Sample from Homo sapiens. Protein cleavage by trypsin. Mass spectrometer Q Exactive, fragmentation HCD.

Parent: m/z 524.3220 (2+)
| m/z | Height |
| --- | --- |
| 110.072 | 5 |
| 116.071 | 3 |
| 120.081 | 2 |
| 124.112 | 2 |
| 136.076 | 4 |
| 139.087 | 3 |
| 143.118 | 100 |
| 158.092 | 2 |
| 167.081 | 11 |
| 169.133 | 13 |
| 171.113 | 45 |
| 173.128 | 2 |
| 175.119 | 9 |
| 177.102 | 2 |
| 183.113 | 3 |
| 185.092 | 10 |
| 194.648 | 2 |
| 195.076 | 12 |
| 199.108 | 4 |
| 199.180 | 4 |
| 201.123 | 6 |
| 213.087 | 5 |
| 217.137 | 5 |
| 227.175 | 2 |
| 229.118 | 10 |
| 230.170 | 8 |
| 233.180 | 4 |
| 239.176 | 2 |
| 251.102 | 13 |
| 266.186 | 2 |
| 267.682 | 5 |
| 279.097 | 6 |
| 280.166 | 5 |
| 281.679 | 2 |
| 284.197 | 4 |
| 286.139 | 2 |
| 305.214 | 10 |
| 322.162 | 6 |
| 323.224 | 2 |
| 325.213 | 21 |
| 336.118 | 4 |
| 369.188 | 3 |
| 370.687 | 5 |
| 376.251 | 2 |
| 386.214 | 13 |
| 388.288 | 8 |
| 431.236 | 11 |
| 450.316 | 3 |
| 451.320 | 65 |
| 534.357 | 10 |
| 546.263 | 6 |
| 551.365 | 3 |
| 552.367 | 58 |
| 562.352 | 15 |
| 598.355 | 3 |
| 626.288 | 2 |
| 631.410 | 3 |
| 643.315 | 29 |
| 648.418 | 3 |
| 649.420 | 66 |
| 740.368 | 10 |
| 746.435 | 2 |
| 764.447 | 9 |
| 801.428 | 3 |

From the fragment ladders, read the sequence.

The neutral mass calculated from the precursor m/z 524.3220 and charge 2+ is 1046.629 Da.

y ladder as read from the C-terminus, with water plus a proton (19.018) as the base:
y1 451.320: +432.302 = K(+304.21)
y2 552.367: +101.047 = T
y3 649.420: +97.053 = P
y4 764.447: +115.027 = D
Intact peptide (MH+) less the final y ion: 283.19 = a gap, not read here

Beginning at a proton (1.007), read the b ions from the N-terminus:
b2 171.113: +170.106 = a gap that could be A + V, or G + L/I
b3 284.197: +113.084 = L/I

From these steps alone: (170.106 Da)LDPTK[TMTpro]. L stands for leucine or isoleucine, which have the same mass.

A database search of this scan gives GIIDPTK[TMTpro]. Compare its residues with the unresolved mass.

GI weighs 170.106, for the gap of 170.106.
Peptide mass: 1046.630 Da (calculated).

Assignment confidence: 98%
Annotated peaks: 143.12: a2, 649.42: y3, 451.32: y1, 552.37: y2, 171.11: b2, 229.12: int(ID), 534.36: y2-H2O, 305.21: tag ion, 185.09: int(DP-CO), 764.45: y4, 201.12: int(ID-CO), 213.09: int(DP), 199.11: int(PT), 284.20: b3, 199.18: int(II-CO), 631.41: y3-H2O, 227.18: int(II), 266.19: b3-H2O, 746.44: y4-H2O